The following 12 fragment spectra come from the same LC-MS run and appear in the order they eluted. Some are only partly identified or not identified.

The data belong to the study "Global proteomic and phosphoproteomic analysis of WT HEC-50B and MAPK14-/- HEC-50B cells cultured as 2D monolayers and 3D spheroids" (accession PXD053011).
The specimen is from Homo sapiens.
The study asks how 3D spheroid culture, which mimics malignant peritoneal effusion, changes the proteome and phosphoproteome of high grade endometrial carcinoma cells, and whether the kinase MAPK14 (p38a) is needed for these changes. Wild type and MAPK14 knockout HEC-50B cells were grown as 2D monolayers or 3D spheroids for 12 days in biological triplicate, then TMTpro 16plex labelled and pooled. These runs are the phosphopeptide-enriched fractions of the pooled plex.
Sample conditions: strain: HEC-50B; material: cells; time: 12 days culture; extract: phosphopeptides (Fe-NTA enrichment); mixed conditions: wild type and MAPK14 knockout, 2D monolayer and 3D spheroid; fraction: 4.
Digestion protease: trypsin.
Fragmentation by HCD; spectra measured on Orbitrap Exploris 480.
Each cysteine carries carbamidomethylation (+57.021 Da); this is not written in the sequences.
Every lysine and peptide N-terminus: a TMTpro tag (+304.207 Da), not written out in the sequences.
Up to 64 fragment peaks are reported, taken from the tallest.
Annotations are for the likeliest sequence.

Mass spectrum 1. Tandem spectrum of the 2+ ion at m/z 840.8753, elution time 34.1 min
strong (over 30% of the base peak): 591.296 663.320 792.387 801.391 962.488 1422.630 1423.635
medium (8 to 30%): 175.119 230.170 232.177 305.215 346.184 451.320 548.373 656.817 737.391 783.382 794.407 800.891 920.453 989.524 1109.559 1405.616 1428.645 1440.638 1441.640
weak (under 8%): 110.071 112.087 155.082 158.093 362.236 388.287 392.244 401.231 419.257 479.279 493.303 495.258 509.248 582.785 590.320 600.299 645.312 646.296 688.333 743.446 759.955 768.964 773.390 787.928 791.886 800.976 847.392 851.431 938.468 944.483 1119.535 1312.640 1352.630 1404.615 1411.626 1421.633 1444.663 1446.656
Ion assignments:
mz,ion
175.119,y1
346.184,y4
509.248,y5
663.320,y7
362.236,b1
419.257,b2
590.320,b4
737.391,b5
794.407,b6
851.431,b7
158.093,y1-NH3
646.296,y7-NH3
920.453,b8-H3PO4
791.886,precursor-H3PO4 2+
112.087,immonium R-NH3
305.215,cleaved tag
ID: GGGNFGGS(+79.97)PGYGGGR
Confidence: 0.99
PTMs: phosphorylation on S8 | Calculated monoisotopic mass: 1679.7378 Da | Intensity explained: 23%

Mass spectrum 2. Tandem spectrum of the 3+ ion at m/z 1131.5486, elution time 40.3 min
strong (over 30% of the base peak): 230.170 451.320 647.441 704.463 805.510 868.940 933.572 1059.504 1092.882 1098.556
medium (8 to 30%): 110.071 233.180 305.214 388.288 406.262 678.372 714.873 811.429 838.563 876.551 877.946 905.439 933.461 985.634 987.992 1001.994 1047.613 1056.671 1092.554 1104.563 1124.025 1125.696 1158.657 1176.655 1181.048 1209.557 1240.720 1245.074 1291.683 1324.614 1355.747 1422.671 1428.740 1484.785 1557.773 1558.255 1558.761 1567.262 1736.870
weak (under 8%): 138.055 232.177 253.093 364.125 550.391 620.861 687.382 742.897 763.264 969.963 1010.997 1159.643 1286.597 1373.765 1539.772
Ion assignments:
mz,ion
451.320,y1
550.391,y2
647.441,y3
704.463,y4
805.510,y5
876.551,y6
933.572,y7
1047.613,y8
1176.655,y9
1291.683,y10
1428.740,y11
714.873,y11 2+
1557.773,y12
905.439,y14 2+
969.963,y15 2+
406.262,b1
838.563,b2
985.634,b3
1056.671,b4
1539.772,y12-H2O
1125.696,b5-H3PO4
1240.720,b6-H3PO4
620.861,b6-H3PO4 2+
1355.747,b7-H3PO4
678.372,b7-H3PO4 2+
1484.785,b8-H3PO4
742.897,b8-H3PO4 2+
811.429,b9-H3PO4 2+
1736.870,b10-H3PO4
868.940,b10-H3PO4 2+
933.461,b11-H3PO4 2+
1001.994,b12-H3PO4 2+
1059.504,b13-H3PO4 2+
1124.025,b14-H3PO4 2+
1181.048,b15-H3PO4 2+
1209.557,b16-H3PO4 2+
1245.074,b17-H3PO4 2+
1098.556,precursor-H3PO4 3+
253.093,int HD
110.071,immonium H
305.214,cleaved tag
ID: TKFAS(+79.97)DDEHDEHDENGATGPVK with an M+1 precursor
Confidence: 0.99
PTMs: phosphorylation on S5 | Calculated monoisotopic mass: 3390.6187 Da | Intensity explained: 76%

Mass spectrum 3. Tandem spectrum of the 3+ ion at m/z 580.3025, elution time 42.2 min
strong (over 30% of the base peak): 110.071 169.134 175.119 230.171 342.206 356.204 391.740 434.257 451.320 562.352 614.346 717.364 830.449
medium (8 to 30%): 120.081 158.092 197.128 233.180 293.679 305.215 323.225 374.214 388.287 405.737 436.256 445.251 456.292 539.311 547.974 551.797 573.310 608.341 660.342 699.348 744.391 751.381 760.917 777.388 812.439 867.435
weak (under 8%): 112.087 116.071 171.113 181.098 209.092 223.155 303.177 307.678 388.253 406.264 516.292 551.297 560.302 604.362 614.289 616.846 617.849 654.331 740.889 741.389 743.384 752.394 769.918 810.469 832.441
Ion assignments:
mz,ion
175.119,y1
303.177,y3
374.214,y4
445.251,y5
516.292,y6
573.310,y7
660.342,y8
717.364,y9
830.449,y10
434.257,b1
158.092,y1-NH3
356.204,y4-H2O
699.348,y9-H2O
812.439,y10-H2O
614.346,b3-H3PO4
810.469,b5-H3PO4
406.264,a1
112.087,immonium R-NH3
305.215,cleaved tag
ID: EPT(+79.97)PVLGSGAAAAGR with an M+1 precursor
Confidence: 0.99
PTMs: phosphorylation on T3 | Calculated monoisotopic mass: 1736.8783 Da | Intensity explained: 41%

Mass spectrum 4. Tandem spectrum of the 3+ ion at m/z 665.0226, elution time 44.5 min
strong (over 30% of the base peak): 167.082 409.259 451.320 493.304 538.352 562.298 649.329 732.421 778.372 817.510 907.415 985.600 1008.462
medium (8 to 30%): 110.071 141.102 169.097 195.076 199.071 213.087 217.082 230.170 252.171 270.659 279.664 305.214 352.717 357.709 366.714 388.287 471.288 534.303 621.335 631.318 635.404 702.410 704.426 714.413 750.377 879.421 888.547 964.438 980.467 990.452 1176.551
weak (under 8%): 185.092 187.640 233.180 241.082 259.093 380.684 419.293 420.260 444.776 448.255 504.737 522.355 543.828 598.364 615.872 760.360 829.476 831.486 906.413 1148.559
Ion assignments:
mz,ion
451.320,y1
538.352,y2
635.404,y3
704.426,y4
352.717,y4 2+
817.510,y5
409.259,y5 2+
888.547,y6
444.776,y6 2+
985.600,y7
493.304,y7 2+
543.828,y8 2+
562.298,b2
649.329,b3
778.372,b4
907.415,b5
1008.462,b6
1176.551,b8
631.318,b3-H2O
760.360,b4-H2O
990.452,b6-H2O
534.303,a2
621.335,a3
750.377,a4
879.421,a5
980.467,a6
1148.559,a8
141.102,int PA-CO
167.082,int S(-18.01)P
169.097,int PA
185.092,int PS
199.071,int SE-H2O
217.082,int SE
241.082,int EE-H2O
259.093,int EE
448.255,int PAIS(-18.01)P
305.214,cleaved tag
ID: PCSEETPAIS(-18.01)PSK
Confidence: 0.90
PTMs: dehydration on S10 | Calculated monoisotopic mass: 1992.0483 Da | Intensity explained: 74%

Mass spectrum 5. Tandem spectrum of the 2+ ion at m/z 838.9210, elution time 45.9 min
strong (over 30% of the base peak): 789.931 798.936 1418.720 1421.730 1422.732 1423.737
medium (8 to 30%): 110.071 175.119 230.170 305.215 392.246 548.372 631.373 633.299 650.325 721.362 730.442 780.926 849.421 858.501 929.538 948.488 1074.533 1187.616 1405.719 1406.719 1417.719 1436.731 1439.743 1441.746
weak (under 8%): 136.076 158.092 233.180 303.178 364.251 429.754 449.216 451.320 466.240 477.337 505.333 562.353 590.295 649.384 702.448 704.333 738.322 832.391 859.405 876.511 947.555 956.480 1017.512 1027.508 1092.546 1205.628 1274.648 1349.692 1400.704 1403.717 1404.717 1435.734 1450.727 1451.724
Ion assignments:
mz,ion
175.119,y1
303.178,y3
466.240,y4
650.325,y6
721.362,y7
849.421,y8
948.488,y9
392.246,b1
505.333,b2
562.353,b3
956.480,b6
1027.508,b7
158.092,y1-NH3
449.216,y4-NH3
633.299,y6-NH3
704.333,y7-NH3
832.391,y8-NH3
1017.512,y10-H3PO4
1074.533,y11-H3PO4
1187.616,y12-H3PO4
631.373,b4-H3PO4
730.442,b5-H3PO4
858.501,b6-H3PO4
929.538,b7-H3PO4
364.251,a1
477.337,a2
789.931,precursor-H3PO4 2+
136.076,immonium Y
305.215,cleaved tag
ID: SLGS(+79.97)VQAPSYGAR
Confidence: 0.99
PTMs: phosphorylation on S4 | Calculated monoisotopic mass: 1675.8255 Da | Intensity explained: 44%

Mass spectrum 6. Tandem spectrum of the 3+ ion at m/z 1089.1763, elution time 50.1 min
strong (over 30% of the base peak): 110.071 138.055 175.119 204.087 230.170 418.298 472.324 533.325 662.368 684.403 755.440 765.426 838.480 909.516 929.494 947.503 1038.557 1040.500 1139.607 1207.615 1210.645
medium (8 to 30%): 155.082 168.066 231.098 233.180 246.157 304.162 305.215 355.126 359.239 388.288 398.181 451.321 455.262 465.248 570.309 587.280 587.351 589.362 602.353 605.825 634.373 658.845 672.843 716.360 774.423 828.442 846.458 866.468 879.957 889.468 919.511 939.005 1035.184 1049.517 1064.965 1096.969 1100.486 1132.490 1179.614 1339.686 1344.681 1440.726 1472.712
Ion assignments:
mz,ion
175.119,y1
246.157,y2
602.353,b5 2+
587.280,y5-CH4SO
879.957,b10-H3PO4 2+
929.494,b11-H3PO4 2+
110.071,immonium H
305.215,cleaved tag
ID: HKAEEVEDET(+79.97)VELDVSDEEM(+15.99)AR with an M+1 precursor
Confidence: 0.45
Other candidates: SVEEPTQPGGTGLS(+79.97)DSRTLSSSSMDLSR (prob. 0.15)

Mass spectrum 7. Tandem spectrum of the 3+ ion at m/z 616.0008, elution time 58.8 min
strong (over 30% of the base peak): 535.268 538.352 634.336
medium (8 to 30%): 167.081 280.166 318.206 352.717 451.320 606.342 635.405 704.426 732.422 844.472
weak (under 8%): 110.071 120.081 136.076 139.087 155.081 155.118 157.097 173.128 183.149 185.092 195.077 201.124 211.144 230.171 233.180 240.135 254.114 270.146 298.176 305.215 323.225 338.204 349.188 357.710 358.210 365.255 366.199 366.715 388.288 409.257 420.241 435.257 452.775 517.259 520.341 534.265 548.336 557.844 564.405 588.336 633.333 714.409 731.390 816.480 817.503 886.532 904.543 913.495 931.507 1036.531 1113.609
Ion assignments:
mz,ion
451.320,y1
538.352,y2
635.405,y3
318.206,y3 2+
420.241,b1
535.268,b2
634.336,b3
731.390,b4
844.472,b5
931.507,b6
520.341,y2-H2O
704.426,y4-H3PO4
352.717,y4-H3PO4 2+
817.503,y5-H3PO4
409.257,y5-H3PO4 2+
904.543,y6-H3PO4
452.775,y6-H3PO4 2+
557.844,y8-H3PO4 2+
517.259,b2-H2O
913.495,b6-H2O
1113.609,b8-H3PO4
606.342,a3
816.480,a5
157.097,int PS-CO
167.081,int PS-H2O
173.128,int LS-CO
183.149,int PL-CO
185.092,int PS
201.124,int LS
211.144,int PL
280.166,int PLS-H2O
298.176,int PLS
305.215,cleaved tag
ID: DDVPLSLS(+79.97)PSK
Confidence: 0.99
PTMs: phosphorylation on S8 | Calculated monoisotopic mass: 1844.9782 Da | Intensity explained: 83%

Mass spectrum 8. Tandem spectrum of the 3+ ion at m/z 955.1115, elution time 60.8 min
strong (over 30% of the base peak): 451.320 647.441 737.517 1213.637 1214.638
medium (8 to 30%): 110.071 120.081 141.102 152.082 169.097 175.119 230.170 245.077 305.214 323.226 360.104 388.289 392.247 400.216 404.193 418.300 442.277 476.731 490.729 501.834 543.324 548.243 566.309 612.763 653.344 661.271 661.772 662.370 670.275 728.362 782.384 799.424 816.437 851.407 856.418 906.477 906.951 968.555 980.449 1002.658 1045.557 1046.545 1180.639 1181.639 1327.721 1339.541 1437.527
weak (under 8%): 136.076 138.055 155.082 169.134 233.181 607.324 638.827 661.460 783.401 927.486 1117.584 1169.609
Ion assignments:
mz,ion
175.119,y1
442.277,y4
543.324,y5
816.437,y7
1045.557,y9
1213.637,y11
607.324,y11 2+
392.247,b1
566.309,b3
653.344,b4
782.384,b5
1437.527,b10
799.424,y7-NH3
400.216,y7-NH3 2+
927.486,y8-NH3
851.407,b6-H3PO4
980.449,b7-H3PO4
1339.541,b10-H3PO4
360.104,int DED
305.214,cleaved tag
1214.638,y11 isotope
ID: SSSSES(+79.97)EDEDVIPATQCLTPGIR with an M+1 precursor
Confidence: 0.99
PTMs: phosphorylation on S6 | Calculated monoisotopic mass: 2861.2963 Da | Intensity explained: 40%

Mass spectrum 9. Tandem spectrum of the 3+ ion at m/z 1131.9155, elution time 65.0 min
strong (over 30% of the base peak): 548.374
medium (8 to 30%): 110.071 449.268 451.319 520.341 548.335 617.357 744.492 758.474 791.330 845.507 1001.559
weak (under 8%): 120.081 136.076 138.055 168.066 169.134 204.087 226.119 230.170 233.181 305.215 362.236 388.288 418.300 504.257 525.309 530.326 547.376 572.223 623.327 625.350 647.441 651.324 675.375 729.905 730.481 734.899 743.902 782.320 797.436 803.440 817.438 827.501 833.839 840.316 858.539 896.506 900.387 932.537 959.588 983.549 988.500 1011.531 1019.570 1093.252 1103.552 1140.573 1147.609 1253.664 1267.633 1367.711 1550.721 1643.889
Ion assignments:
mz,ion
451.319,y1
548.374,y2
647.441,y3
744.492,y4
858.539,y5
959.588,y6
1643.889,y12
1147.609,y18 2+
362.236,b1
449.268,b2
548.335,b3
758.474,b5
845.507,b6
932.537,b7
530.326,b3-H2O
827.501,b6-H2O
1001.559,b8-H3PO4
520.341,a3
730.481,a5
504.257,int PPATH
572.223,int PDETE
651.324,int PPATHF
110.071,immonium H
120.081,immonium F
305.215,cleaved tag
ID: GSVPLSSS(+79.97)PPATHFPDETEITNPVPK with an M+1 precursor
Confidence: 0.70
Other candidates: GSVPLSSSPPAT(+79.97)HFPDETEITNPVPK with an M+1 precursor (prob. 0.20); GSVPLSSSPPATHFPDET(+79.97)EITNPVPK with an M+1 precursor (prob. 0.05)

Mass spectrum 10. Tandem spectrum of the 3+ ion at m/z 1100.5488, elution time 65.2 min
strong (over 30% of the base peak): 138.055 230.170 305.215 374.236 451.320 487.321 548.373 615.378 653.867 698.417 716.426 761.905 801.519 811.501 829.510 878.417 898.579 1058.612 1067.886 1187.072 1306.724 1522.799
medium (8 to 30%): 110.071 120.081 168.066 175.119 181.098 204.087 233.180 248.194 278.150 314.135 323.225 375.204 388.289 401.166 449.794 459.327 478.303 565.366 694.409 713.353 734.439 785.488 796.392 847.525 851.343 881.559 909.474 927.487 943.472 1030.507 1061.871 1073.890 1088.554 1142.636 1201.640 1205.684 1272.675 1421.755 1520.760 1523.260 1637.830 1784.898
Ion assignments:
mz,ion
451.320,y1
548.373,y2
801.519,y4
898.579,y5
449.794,y5 2+
1058.612,y6
1205.684,y7
1306.724,y8
653.867,y8 2+
1421.755,y9
1522.799,y10
761.905,y10 2+
1637.830,y11
1784.898,y12
943.472,y13 2+
1030.507,y15 2+
1187.072,y18 2+
713.353,b3
927.487,b5
881.559,y5-NH3
487.321,b2-H3PO4
615.378,b3-H3PO4
716.426,b4-H3PO4
796.392,b4-H2O
829.510,b5-H3PO4
909.474,b5-H2O
1142.636,b8-H3PO4
1067.886,precursor-H3PO4 3+
314.135,int PTD
401.166,int PTDS
120.081,immonium F
305.215,cleaved tag
ID: S(+79.97)LQTLPTDSSTFDTDTFCPPRPK
Confidence: 0.99
PTMs: phosphorylation on S1 | Calculated monoisotopic mass: 3298.6078 Da | Intensity explained: 64%

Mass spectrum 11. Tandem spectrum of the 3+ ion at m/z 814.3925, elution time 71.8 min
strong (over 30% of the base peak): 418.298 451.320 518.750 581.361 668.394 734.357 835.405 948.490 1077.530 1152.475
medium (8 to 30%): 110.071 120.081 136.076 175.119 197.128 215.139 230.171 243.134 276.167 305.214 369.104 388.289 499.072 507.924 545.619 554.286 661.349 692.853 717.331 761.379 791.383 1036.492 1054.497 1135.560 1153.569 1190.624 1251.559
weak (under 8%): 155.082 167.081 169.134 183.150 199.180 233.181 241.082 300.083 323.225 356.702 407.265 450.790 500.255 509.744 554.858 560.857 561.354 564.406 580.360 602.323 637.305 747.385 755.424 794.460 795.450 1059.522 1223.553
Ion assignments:
mz,ion
175.119,y1
637.305,y5
734.357,y6
835.405,y7
948.490,y8
1077.530,y9
1190.624,y10
418.298,b1
581.361,b2
668.394,b3
755.424,b4
1152.475,b7
717.331,y6-NH3
1059.522,y9-H2O
1054.497,b7-H3PO4
1153.569,b8-H3PO4
197.128,int LT-H2O
215.139,int LT
243.134,int IE
120.081,immonium F
136.076,immonium Y
305.214,cleaved tag
ID: LYSSS(+79.97)DDVIELTPSNFNR
Confidence: 0.95
PTMs: phosphorylation on S5 | Calculated monoisotopic mass: 2440.1484 Da | Intensity explained: 52%

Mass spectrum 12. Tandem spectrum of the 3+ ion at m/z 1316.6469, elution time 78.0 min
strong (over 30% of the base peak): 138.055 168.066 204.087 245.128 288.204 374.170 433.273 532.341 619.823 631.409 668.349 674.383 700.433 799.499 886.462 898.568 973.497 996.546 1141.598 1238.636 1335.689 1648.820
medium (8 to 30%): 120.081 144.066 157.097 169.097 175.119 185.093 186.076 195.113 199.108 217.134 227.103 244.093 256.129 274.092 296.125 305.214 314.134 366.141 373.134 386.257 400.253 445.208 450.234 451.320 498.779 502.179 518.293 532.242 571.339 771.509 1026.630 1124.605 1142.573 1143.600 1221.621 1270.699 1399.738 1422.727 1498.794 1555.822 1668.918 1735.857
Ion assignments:
mz,ion
175.119,y1
288.204,y2
518.293,y4
674.383,y6
886.462,y8
973.497,y9
1238.636,y12
619.823,y12 2+
1335.689,y13
668.349,y13 2+
1422.727,y14
1648.820,y16
1735.857,y17
433.273,b1
532.341,b2
631.409,b3
996.546,b6
1124.605,b7
700.433,b4-H3PO4
799.499,b5-H3PO4
898.568,b6-H3PO4
1026.630,b7-H3PO4
1221.621,b8-H2O
1270.699,b9-H3PO4
1399.738,b10-H3PO4
1555.822,b12-H3PO4
1668.918,b13-H3PO4
157.097,int VG
169.097,int PA
185.093,int SP
195.113,int PP
199.108,int PE-CO
217.134,int PF-CO
227.103,int PE
244.093,int QD
245.128,int PF
256.129,int ASP
296.125,int SPE-H2O
314.134,int SPE
366.141,int VVS(+79.97)
373.134,int QDE
374.170,int PFE
445.208,int PFEA
450.234,int PPPAS
502.179,int QDEE
532.242,int PFEAS
120.081,immonium F
305.214,cleaved tag
ID: QVVS(+79.97)VVQDEEVGLPFEASPESPPPASPDGVTEIR with an M+2 precursor
Confidence: 0.99
PTMs: phosphorylation on S4 | Calculated monoisotopic mass: 3944.9257 Da | Intensity explained: 76%